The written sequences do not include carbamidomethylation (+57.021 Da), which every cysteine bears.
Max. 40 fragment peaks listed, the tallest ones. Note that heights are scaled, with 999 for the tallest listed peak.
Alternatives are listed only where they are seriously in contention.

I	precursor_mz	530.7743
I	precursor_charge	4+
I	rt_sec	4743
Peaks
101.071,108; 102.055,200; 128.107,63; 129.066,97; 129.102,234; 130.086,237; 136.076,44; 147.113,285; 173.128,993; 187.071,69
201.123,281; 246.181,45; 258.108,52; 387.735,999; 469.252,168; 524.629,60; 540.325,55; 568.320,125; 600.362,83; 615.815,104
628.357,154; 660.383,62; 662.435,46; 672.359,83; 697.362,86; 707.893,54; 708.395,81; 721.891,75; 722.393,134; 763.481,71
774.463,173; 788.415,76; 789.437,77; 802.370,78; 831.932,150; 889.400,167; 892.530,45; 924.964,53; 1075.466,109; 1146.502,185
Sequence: TVAGESGSADTVRDPRGFAVK [90%]
Chemical formula: C89H146N28O32; Calculated monoisotopic mass: 2119.0658 Da; Intensity explained: 69%; Backbone bonds with an ion: 7 of 20; Organism: Homo sapiens; Observed mass: 2119.068 Da; Order not shown by the fragments: T1-V2, G4-E5, G7-D14, P15-A19
Fragment assignments: y1 at 147.113; y2 at 246.181; y7 at 774.463; y7++ at 387.735; y15++ at 788.415; y16++ at 831.932; y18++ at 924.964; b2 at 201.123; y1-H2O at 129.102; y1-NH3 at 130.086; y6-NH3 at 660.383; y12-NH3++ at 672.359; a2 at 173.128; internal AG-CO at 101.071; internal AG at 129.066; internal GE at 187.071; internal AGE at 258.108; internal PRGFAV at 628.357; imm. E at 102.055

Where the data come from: Sample organism: Homo sapiens. Recorded for this sample: method: Q Exactive, LC-MS/MS. The fragmentation method was HCD.